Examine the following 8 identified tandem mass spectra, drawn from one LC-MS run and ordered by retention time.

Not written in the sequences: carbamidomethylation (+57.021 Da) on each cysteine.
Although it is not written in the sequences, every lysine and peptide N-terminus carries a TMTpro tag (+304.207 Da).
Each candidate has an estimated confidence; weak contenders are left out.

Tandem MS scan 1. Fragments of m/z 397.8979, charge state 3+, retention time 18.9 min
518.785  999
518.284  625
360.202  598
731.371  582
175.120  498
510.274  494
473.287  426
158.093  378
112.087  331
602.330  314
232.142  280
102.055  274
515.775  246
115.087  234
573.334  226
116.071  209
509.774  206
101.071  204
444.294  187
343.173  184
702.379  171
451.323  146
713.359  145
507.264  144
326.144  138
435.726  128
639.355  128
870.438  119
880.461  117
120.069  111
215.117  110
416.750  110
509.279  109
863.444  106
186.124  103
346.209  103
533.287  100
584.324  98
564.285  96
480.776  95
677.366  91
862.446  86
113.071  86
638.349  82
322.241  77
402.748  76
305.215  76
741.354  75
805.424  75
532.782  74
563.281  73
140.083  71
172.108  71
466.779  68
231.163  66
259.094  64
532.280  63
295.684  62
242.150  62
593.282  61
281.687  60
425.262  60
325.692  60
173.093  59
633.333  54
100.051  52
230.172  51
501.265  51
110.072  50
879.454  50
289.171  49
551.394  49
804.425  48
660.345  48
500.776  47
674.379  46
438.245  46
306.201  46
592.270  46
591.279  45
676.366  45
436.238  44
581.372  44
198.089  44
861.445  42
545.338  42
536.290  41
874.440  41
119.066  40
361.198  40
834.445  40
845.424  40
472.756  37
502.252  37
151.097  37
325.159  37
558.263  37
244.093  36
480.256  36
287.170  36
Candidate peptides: {"REELQGR": "99%"}
Molecular formula: C43[13C]7H87N15[15N]2O16
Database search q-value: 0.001
Protein: Coiled-coil domain-containing protein 177 (Ccdc177, Q3UHB8)
Protein's organism: Mus musculus
Fragment ions:
m/z 175.120: y1
m/z 232.142: y2
m/z 360.202: y3
m/z 473.287: y4
m/z 602.330: y5
m/z 731.371: y6
m/z 231.163: b1++
m/z 295.684: b2++
m/z 416.750: b4++
m/z 480.776: b5++
m/z 158.093: y1-NH3
m/z 215.117: y2-NH3
m/z 343.173: y3-NH3
m/z 584.324: y5-H2O
m/z 713.359: y6-H2O
m/z 573.334: b2-NH3
m/z 287.170: b2-NH3++
m/z 702.379: b3-NH3
m/z 500.776: b6-NH3++
m/z 101.071: imm. Q
m/z 102.055: imm. E
m/z 112.087: imm. R-NH3
m/z 305.215: cleaved tag

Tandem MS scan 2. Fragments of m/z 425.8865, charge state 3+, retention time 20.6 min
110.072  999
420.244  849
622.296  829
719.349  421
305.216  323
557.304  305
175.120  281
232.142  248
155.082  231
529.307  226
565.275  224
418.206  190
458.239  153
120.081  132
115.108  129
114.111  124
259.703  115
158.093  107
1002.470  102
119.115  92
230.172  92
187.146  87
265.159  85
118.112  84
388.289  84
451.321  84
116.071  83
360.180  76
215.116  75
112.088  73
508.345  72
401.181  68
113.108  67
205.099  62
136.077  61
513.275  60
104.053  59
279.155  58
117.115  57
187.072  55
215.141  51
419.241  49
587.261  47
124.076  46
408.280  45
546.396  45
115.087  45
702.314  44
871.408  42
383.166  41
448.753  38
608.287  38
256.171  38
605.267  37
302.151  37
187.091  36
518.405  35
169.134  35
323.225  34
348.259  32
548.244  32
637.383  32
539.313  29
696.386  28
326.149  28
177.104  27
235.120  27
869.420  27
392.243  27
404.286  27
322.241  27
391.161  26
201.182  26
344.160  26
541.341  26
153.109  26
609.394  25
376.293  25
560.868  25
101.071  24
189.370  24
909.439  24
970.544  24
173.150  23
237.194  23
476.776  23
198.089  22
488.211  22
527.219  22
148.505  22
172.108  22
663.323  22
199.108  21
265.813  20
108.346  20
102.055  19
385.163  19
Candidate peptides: {"DHPGFGEGR": "99%"}
Molecular formula: C49[13C]7H83N15[15N]2O17
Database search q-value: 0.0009
Protein: B-cell lymphoma/leukemia 11B (Bcl11b, Q99PV8)
Protein's organism: Mus musculus
Fragment ions:
m/z 175.120: y1
m/z 232.142: y2
m/z 418.206: y4
m/z 565.275: y5
m/z 622.296: y6
m/z 719.349: y7
m/z 360.180: y7++
m/z 420.244: b1
m/z 557.304: b2
m/z 279.155: b2++
m/z 458.239: b6++
m/z 158.093: y1-NH3
m/z 215.116: y2-NH3
m/z 344.160: y3-NH3
m/z 401.181: y4-NH3
m/z 548.244: y5-NH3
m/z 605.267: y6-NH3
m/z 529.307: a2
m/z 155.082: int. PG
m/z 177.104: int. GF-CO
m/z 187.072: int. GE
m/z 205.099: int. GF
m/z 235.120: int. HP
m/z 302.151: int. PGF
m/z 391.161: int. GFGE
m/z 102.055: imm. E
m/z 110.072: imm. H
m/z 112.088: imm. R-NH3
m/z 120.081: imm. F
m/z 305.216: cleaved tag

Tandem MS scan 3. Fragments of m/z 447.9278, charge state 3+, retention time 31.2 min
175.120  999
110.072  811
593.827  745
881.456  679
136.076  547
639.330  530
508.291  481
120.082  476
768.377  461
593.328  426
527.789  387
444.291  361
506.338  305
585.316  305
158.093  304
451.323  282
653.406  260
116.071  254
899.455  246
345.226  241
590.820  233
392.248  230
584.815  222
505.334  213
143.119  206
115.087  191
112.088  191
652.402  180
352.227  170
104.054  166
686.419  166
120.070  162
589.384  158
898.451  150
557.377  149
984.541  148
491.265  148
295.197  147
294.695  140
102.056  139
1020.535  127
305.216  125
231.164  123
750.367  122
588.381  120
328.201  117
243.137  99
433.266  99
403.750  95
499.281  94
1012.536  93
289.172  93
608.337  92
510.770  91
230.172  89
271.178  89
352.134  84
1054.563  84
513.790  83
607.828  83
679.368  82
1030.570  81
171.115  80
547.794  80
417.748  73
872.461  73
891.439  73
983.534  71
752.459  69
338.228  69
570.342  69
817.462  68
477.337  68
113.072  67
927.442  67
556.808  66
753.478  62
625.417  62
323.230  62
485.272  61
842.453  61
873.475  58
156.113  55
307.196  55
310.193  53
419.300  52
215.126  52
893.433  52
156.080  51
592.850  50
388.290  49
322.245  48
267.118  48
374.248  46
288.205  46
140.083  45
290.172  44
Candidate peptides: {"RLEMYGIR": "99%"}
Molecular formula: C53[13C]7H101N15[15N]2O15S
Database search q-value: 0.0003
Protein: FERM, ARHGEF and pleckstrin domain-containing protein 1 (Farp1, F8VPU2)
Protein's organism: Mus musculus
Fragment ions:
m/z 175.120: y1
m/z 288.205: y2
m/z 345.226: y3
m/z 508.291: y4
m/z 639.330: y5
m/z 768.377: y6
m/z 881.456: y7
m/z 231.164: b1++
m/z 352.227: b3++
m/z 417.748: b4++
m/z 499.281: b5++
m/z 1054.563: b6
m/z 527.789: b6++
m/z 158.093: y1-NH3
m/z 271.178: y2-NH3
m/z 328.201: y3-NH3
m/z 491.265: y4-NH3
m/z 750.367: y6-H2O
m/z 557.377: b2-NH3
m/z 686.419: b3-NH3
m/z 817.462: b4-NH3
m/z 352.134: int. MYG
m/z 102.056: imm. E
m/z 104.054: imm. M
m/z 112.088: imm. R-NH3
m/z 136.076: imm. Y
m/z 305.216: cleaved tag

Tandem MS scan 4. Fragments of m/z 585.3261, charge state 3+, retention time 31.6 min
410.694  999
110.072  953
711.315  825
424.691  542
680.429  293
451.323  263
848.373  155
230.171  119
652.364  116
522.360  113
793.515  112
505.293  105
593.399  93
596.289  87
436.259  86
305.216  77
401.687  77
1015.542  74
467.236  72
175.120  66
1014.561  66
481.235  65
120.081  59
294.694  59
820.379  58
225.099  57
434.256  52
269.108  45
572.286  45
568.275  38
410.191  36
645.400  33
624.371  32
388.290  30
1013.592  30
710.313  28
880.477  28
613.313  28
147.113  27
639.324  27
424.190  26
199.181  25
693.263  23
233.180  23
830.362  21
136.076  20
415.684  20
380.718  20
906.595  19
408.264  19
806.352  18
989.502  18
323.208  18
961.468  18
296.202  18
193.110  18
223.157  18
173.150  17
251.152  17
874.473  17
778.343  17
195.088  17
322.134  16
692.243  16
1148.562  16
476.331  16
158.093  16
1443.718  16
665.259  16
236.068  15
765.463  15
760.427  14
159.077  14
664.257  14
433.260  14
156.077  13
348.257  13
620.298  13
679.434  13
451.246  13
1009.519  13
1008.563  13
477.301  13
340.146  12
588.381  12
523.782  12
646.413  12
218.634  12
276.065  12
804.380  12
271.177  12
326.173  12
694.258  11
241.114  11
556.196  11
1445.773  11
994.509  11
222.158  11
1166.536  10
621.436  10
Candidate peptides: {"MCDHLISAAK": "99%"}
Molecular formula: C63[13C]14H130N16[15N]4O21S2
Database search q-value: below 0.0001
Protein: Neurobeachin (Nbea, Q9EPN1)
Protein's organism: Mus musculus
Fragment ions:
m/z 451.323: y1
m/z 522.360: y2
m/z 593.399: y3
m/z 680.429: y4
m/z 793.515: y5
m/z 906.595: y6
m/z 436.259: b1
m/z 596.289: b2
m/z 711.315: b3
m/z 848.373: b4
m/z 424.691: b4++
m/z 961.468: b5
m/z 481.235: b5++
m/z 830.362: b4-H2O
m/z 415.684: b4-H2O++
m/z 572.286: b7-H2O++
m/z 408.264: a1
m/z 820.379: a4
m/z 159.077: int. SA
m/z 223.157: int. HL-CO
m/z 251.152: int. HL
m/z 276.065: int. CD
m/z 110.072: imm. H
m/z 305.216: cleaved tag

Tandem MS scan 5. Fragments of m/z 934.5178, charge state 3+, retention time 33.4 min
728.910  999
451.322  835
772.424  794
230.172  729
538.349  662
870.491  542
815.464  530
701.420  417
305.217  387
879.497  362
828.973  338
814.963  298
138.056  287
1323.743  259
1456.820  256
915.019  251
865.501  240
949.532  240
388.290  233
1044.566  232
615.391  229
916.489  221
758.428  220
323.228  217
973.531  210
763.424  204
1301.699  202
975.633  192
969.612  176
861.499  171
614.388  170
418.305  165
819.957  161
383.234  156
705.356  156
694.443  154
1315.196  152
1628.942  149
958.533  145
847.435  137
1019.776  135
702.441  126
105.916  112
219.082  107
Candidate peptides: {"LQRPLTPGSSDSLTASANYSK": "99%"}
Molecular formula: C109[13C]14H203N29[15N]4O40
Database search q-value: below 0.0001
Protein: Triple functional domain protein (Trio, Q0KL02)
Protein's organism: Mus musculus
Fragment ions:
m/z 451.322: y1
m/z 538.349: y2
m/z 701.420: y3
m/z 815.464: y4
m/z 973.531: y6
m/z 1044.566: y7
m/z 418.305: b1
m/z 1456.820: b11
m/z 728.910: b11++
m/z 772.424: b12++
m/z 828.973: b13++
m/z 879.497: b14++
m/z 915.019: b15++
m/z 958.533: b16++
m/z 763.424: b12-H2O++
m/z 819.957: b13-H2O++
m/z 870.491: b14-H2O++
m/z 949.532: b16-H2O++
m/z 305.217: cleaved tag

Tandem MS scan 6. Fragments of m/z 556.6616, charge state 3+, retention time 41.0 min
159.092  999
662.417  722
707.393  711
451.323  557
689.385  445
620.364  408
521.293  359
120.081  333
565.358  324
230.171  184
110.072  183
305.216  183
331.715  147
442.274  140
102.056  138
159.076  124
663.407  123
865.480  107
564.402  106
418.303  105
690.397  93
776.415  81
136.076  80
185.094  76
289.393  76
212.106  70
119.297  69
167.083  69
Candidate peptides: {"SEVSWIPNK": "99%"}
Molecular formula: C64[13C]14H124N14[15N]4O21
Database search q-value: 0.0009
Protein: Xylosyl- and glucuronyltransferase LARGE1 (Large1, Q9Z1M7)
Protein's organism: Mus musculus
Fragment ions:
m/z 451.323: y1
m/z 565.358: y2
m/z 662.417: y3
m/z 331.715: y3++
m/z 521.293: b2
m/z 620.364: b3
m/z 707.393: b4
m/z 689.385: b4-H2O
m/z 212.106: int. PN
m/z 102.056: imm. E
m/z 159.092: imm. W
m/z 305.216: cleaved tag

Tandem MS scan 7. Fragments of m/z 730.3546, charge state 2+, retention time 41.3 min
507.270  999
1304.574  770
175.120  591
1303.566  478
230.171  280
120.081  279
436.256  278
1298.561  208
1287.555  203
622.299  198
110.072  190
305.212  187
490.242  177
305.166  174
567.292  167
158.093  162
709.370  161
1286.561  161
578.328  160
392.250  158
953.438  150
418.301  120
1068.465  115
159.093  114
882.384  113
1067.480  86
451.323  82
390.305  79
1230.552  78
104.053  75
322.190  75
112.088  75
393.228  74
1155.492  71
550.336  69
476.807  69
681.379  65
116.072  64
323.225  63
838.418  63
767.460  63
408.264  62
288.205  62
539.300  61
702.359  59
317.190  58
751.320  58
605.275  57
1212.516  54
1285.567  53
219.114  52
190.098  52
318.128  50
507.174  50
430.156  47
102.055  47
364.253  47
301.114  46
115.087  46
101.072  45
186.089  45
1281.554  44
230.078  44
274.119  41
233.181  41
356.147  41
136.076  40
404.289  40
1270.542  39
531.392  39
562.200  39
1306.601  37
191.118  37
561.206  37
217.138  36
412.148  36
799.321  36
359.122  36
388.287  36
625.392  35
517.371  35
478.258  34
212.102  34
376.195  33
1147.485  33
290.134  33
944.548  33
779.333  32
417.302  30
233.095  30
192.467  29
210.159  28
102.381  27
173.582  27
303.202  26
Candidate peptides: {"SWMEDNAFR": "99%"}
Molecular formula: C58[13C]7H95N15[15N]2O19S
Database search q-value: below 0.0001
Protein: Cytoplasmic polyadenylation element-binding protein 3 (Cpeb3, Q7TN99)
Protein's organism: Mus musculus
Fragment ions:
m/z 175.120: y1
m/z 322.190: y2
m/z 393.228: y3
m/z 507.270: y4
m/z 622.299: y5
m/z 882.384: y7
m/z 1068.465: y8
m/z 392.250: b1
m/z 578.328: b2
m/z 709.370: b3
m/z 838.418: b4
m/z 953.438: b5
m/z 1067.480: b6
m/z 158.093: y1-NH3
m/z 305.166: y2-NH3
m/z 376.195: y3-NH3
m/z 490.242: y4-NH3
m/z 605.275: y5-NH3
m/z 364.253: a1
m/z 550.336: a2
m/z 681.379: a3
m/z 186.089: int. NA
m/z 191.118: int. AF-CO
m/z 219.114: int. AF
m/z 230.078: int. DN
m/z 290.134: int. WM-CO
m/z 301.114: int. DNA
m/z 318.128: int. WM
m/z 359.122: int. EDN
m/z 430.156: int. EDNA
m/z 562.200: int. WMED
m/z 102.055: imm. E
m/z 104.053: imm. M
m/z 112.088: imm. R-NH3
m/z 120.081: imm. F
m/z 159.093: imm. W

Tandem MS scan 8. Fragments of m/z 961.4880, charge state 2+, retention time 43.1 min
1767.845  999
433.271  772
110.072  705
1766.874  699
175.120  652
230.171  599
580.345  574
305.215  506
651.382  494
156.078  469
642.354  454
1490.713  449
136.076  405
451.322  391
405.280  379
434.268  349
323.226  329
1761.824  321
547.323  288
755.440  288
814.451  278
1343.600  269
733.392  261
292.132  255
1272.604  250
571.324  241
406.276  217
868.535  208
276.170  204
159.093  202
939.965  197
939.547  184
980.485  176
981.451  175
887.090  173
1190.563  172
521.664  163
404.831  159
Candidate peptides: {"QFAYQCSWGLTTR": "99%"}
Molecular formula: C80[13C]7H129N21[15N]2O24S
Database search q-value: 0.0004
Protein: Bifunctional glutamate/proline--tRNA ligase (Eprs1, Q8CGC7)
Protein's organism: Mus musculus
Fragment ions:
m/z 175.120: y1
m/z 276.170: y2
m/z 547.323: y5
m/z 733.392: y6
m/z 980.485: y8
m/z 433.271: b1
m/z 580.345: b2
m/z 651.382: b3
m/z 814.451: b4
m/z 405.280: a1
m/z 136.076: imm. Y
m/z 159.093: imm. W
m/z 305.215: cleaved tag

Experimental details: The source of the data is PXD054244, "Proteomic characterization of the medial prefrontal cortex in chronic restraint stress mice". The sample was obtained from Mus musculus. Sample details: material: medial prefrontal cortex. Protein digestion was performed with trypsin. These spectra were measured on Orbitrap Fusion Lumos.